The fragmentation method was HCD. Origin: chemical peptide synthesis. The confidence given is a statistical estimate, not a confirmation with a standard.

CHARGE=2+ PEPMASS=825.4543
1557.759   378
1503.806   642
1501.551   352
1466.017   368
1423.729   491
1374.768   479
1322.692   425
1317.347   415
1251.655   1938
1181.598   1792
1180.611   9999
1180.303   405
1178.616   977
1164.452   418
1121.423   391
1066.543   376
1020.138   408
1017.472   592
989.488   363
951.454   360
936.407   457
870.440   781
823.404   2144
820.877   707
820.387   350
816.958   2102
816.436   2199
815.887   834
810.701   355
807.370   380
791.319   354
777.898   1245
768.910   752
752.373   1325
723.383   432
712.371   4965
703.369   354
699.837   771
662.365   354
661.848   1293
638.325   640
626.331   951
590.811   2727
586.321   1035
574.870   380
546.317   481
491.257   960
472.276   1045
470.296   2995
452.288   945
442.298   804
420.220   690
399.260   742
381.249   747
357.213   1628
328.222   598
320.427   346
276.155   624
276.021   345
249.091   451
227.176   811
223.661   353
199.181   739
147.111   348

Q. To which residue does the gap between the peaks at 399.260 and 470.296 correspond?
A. The step is 71.036; alanine (A) has residue mass 71.037 and matches it.

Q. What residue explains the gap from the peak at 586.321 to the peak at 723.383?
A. The interval measures 137.062 and matches histidine (H), residue mass 137.059.

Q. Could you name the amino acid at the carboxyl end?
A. K = lysine.

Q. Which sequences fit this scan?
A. LLTAAPNVFHNPVEK
Probability: 99%
Alternative assignments: none

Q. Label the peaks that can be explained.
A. [(147.111, "y1"), (199.181, "a2"), (227.176, "b2"), (276.155, "y2"), (328.222, "b3"), (357.213, "y3-H2O"), (381.249, "b4-H2O"), (399.260, "b4"), (452.288, "b5-H2O"), (470.296, "b5"), (472.276, "y4"), (586.321, "y5"), (590.811, "y10^2+"), (626.331, "y11^2+"), (661.848, "y12^2+"), (703.369, "y13-H2O^2+"), (712.371, "y13^2+"), (723.383, "y6"), (768.910, "y14^2+"), (816.436, "parent-H2O^2+"), (870.440, "y7"), (1066.543, "y9-NH3"), (1178.616, "b11"), (1180.611, "y10"), (1251.655, "y11"), (1322.692, "y12"), (1374.768, "b13"), (1423.729, "y13"), (1503.806, "b14")]

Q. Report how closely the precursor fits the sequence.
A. theoretical_mz=825.4541; error=+0.2 ppm.

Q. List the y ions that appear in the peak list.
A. y1, y2, y4, y5, y6, y7, y10, y11, y12, y13 and y14.